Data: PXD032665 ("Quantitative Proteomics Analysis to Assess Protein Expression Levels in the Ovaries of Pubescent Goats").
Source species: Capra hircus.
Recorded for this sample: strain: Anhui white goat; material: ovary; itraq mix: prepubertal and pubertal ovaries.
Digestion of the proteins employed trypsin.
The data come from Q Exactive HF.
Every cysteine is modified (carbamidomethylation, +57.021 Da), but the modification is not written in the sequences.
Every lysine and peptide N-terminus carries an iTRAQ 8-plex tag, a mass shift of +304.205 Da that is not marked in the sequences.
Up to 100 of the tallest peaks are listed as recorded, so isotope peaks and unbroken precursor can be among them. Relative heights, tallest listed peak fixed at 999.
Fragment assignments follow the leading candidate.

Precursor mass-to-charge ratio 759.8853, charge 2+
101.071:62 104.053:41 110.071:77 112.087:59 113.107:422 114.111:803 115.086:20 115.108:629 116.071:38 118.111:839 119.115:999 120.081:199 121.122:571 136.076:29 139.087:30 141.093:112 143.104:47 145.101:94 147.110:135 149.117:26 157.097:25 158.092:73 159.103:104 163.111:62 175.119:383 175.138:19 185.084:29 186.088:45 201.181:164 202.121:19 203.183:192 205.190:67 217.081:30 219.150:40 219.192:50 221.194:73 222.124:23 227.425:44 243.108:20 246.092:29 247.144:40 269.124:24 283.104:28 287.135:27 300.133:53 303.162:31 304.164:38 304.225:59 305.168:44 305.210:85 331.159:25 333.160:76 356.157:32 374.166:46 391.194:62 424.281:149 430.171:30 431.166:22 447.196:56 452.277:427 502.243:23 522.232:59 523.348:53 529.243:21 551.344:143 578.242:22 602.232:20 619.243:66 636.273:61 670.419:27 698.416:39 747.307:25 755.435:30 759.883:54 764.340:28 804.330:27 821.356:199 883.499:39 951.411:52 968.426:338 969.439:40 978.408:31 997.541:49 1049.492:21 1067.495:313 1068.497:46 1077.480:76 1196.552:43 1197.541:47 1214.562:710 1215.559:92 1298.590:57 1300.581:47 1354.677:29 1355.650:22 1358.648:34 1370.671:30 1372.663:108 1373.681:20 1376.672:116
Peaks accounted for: imm(Q) 101.071; imm(M) 104.053; imm(R-NH3) 112.087; tag reporter 113.107; tag reporter 114.111; tag reporter 115.108; tag reporter 118.111; tag reporter 119.115; tag reporter 121.122; y(1)-NH3 158.092; y(1) 175.119; GQ internal 186.088; SE internal 217.081; VF-CO internal 219.150; QN internal 243.108; NM internal 246.092; VF internal 247.144; y(2)-NH3 287.135; GQN internal 300.133; y(2) 304.164; whole tag 305.210; y(3)-NH3 374.166; y(3) 391.194; a(1) 424.281; FGQN internal 447.196; b(1) 452.277; y(4) 522.232; a(2) 523.348; b(2) 551.344; y(5)-NH3 619.243; y(5) 636.273; a(3) 670.419; b(3) 698.416; y(6)-NH3 747.307; b(4) 755.435; parent²⁺ 759.883; y(6) 764.340; y(7)-NH3 804.330; y(7) 821.356; b(5) 883.499; y(8)-NH3 951.411; y(8) 968.426; b(6) 997.541; y(9)-H2O 1049.492; y(9) 1067.495; y(9) 13C 1068.497
Assignment: FVFGQNMSER
Probability: 0.99
Molecular formula: C60[13C]7H103N18[15N]O19S
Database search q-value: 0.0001
Protein's organism: Capra hircus
Stretches of unproven order: none